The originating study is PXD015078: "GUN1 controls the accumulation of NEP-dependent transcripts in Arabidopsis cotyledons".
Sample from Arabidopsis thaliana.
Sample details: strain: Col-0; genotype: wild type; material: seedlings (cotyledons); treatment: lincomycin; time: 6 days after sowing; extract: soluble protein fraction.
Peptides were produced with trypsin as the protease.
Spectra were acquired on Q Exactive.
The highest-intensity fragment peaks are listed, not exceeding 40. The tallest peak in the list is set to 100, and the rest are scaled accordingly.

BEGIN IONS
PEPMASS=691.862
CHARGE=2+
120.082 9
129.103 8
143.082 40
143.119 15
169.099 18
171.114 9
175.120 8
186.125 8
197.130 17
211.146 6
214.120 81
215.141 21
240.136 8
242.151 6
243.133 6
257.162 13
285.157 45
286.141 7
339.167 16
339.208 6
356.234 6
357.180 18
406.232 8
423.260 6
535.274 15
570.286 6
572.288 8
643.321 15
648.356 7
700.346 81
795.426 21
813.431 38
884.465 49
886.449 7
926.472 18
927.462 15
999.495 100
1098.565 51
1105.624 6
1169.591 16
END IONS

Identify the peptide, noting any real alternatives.
AAAAVDAIGAYFSR (99%)

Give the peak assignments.
175.120 is y1 | 572.288 is y4 | 643.321 is y5 | 700.346 is y6 | 813.431 is y7 | 884.465 is y8 | 999.495 is y9 | 1098.565 is y10 | 1169.591 is y11 | 143.082 is b2 | 214.120 is b3 | 285.157 is b4 | 570.286 is b7 | 795.426 is y7-18 | 186.125 is a3 | 257.162 is a4 | 143.119 is int. AV-28 | 171.114 is int. AV | 242.151 is int. AAV | 286.141 is int. AVD | 357.180 is int. AAVD | 120.082 is imm. F

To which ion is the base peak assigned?
m/z 999.495 is due to y9, that is, the last 9 residues (DAIGAYFSR), charge 1+.

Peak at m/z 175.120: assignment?
Ion: y1. m/z: 175.120. Corresponds to the last residue (R), charge 1+.

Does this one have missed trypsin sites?
None present.

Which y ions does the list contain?
y1, y4, y5, y6, y7, y8, y9, y10 and y11.